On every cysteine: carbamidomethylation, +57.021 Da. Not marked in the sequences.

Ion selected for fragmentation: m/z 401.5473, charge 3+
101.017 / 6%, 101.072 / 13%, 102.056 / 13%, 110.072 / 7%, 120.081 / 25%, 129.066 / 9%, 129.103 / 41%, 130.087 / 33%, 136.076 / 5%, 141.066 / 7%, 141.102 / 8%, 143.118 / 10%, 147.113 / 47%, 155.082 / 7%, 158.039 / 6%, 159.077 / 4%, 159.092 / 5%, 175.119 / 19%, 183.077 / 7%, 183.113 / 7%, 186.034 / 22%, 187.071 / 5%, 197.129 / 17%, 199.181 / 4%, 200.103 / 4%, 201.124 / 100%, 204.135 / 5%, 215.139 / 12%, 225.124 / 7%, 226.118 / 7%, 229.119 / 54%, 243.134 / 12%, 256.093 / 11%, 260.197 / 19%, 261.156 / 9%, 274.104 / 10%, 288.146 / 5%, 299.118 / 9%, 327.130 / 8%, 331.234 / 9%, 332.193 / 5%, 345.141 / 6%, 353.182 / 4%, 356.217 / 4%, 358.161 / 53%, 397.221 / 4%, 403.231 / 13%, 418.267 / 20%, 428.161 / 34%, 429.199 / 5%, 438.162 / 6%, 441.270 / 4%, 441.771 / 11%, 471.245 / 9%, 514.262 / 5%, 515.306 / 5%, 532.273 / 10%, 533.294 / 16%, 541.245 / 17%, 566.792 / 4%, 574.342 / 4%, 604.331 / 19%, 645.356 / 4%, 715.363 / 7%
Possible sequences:
* DLELQADSAIK: almost certain
Modifications: none
Chemical formula: C51H87N13O20
Share of listed intensity explained: 61%
Protein: Myosin-11 (MYH11, P35749)
Location: 1628-1638
Assigned peaks:
a2	201.124
b2	229.119
b3	358.161
y1	147.113
y1-H2O	129.103
y1-NH3	130.087
y4	418.267
y2	260.197
y6	604.331
y5	533.294
immonium E	102.056
immonium Q	101.072
internal LE	243.134
internal LE-CO	215.139
internal ADS-H2O	256.093
internal ADS	274.104
b4	471.245
y3	331.234
y7-NH3	715.363
internal LE-H2O	225.124
internal SA-H2O	141.066
internal ADSA	345.141
internal AD	187.071
internal SA	159.077
internal QA	200.103
internal LEL	356.217

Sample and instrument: Origin (species): Homo sapiens. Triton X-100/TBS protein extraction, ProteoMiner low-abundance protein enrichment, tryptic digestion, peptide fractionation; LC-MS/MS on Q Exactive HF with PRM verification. Recorded for this sample: material: kidney tissue; method: LC-MS/MS, Q Exactive HF. Digestion was done with trypsin. How were the ions fragmented? By HCD.